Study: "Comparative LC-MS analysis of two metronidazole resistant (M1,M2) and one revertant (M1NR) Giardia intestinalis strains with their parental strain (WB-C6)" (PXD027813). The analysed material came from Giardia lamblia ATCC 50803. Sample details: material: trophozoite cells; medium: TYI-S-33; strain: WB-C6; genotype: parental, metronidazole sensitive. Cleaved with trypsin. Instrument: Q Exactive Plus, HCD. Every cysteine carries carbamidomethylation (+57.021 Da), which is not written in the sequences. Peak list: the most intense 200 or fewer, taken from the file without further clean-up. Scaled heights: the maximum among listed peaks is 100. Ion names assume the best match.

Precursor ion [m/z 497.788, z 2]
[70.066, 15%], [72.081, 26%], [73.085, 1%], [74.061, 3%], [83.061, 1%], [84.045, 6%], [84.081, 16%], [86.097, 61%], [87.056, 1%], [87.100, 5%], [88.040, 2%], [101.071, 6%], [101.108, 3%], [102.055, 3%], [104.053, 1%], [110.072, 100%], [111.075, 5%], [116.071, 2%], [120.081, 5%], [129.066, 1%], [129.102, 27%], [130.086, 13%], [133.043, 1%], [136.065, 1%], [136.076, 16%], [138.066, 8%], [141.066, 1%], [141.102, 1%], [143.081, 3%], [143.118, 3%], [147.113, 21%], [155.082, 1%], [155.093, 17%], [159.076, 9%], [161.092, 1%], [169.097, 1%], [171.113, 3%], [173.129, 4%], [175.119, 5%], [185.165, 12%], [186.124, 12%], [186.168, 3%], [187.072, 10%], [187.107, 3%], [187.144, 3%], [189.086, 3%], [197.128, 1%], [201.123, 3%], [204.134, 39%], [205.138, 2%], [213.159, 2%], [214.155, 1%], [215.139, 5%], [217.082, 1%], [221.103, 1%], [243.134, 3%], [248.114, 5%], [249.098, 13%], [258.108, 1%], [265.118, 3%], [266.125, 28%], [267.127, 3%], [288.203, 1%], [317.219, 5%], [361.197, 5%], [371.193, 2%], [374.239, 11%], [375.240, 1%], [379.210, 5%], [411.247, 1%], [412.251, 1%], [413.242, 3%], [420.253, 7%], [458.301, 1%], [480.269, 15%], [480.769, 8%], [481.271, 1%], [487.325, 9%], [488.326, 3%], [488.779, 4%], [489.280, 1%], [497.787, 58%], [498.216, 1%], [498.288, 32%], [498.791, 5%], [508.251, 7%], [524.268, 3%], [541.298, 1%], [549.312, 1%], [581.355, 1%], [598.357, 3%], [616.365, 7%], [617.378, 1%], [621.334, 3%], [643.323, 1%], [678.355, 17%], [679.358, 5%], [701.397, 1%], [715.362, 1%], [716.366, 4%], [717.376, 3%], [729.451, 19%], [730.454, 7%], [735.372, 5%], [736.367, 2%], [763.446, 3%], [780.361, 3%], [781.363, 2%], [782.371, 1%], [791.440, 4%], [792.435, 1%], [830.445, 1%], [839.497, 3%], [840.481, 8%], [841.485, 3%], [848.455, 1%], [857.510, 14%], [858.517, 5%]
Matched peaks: [(147.113, "y1"), (204.134, "y2"), (317.219, "y3"), (374.239, "y4"), (487.325, "y5"), (616.365, "y6"), (729.451, "y7"), (857.510, "y8"), (266.125, "b2"), (379.210, "b3"), (508.251, "b4"), (621.334, "b5"), (678.355, "b6"), (791.440, "b7"), (848.455, "b8"), (129.102, "y1-H2O"), (130.086, "y1-NH3"), (186.124, "y2-H2O"), (187.107, "y2-NH3"), (598.357, "y6-H2O"), (839.497, "y8-H2O"), (840.481, "y8-NH3"), (420.253, "y8-H2O++"), (248.114, "b2-H2O"), (249.098, "b2-NH3"), (361.197, "b3-H2O"), (830.445, "b8-H2O"), (763.446, "a7"), (488.779, "prec-H2O++"), (497.787, "prec++"), (143.118, "LG-CO internal"), (171.113, "LG internal"), (215.139, "IE-CO internal"), (243.134, "IE internal"), (371.193, "QIE internal"), (413.242, "IELG internal"), (84.045, "Imm-E-H2O"), (84.081, "Imm-K-NH3"), (86.097, "Imm-L/I"), (101.071, "Imm-Q"), (101.108, "Imm-K"), (102.055, "Imm-E"), (110.072, "Imm-H"), (87.100, "Imm-L/I M+1"), (111.075, "Imm-H M+1"), (205.138, "y2 M+1"), (267.127, "b2 M+1"), (375.240, "y4 M+1"), (488.326, "y5 M+1"), (489.280, "prec-H2O++ M+1"), (498.288, "prec++ M+1"), (498.791, "prec++ M+2"), (679.358, "b6 M+1"), (730.454, "y7 M+1"), (841.485, "y8-NH3 M+1"), (858.517, "y8 M+1")]
Call: HQIELGLGK (near certain)
Modified residues: none; Molecular formula: C44H75N13O13; Share of listed intensity explained: 73%; Protein match: Uridine phosphorylase 1 (GL50803_009779, E2RU95)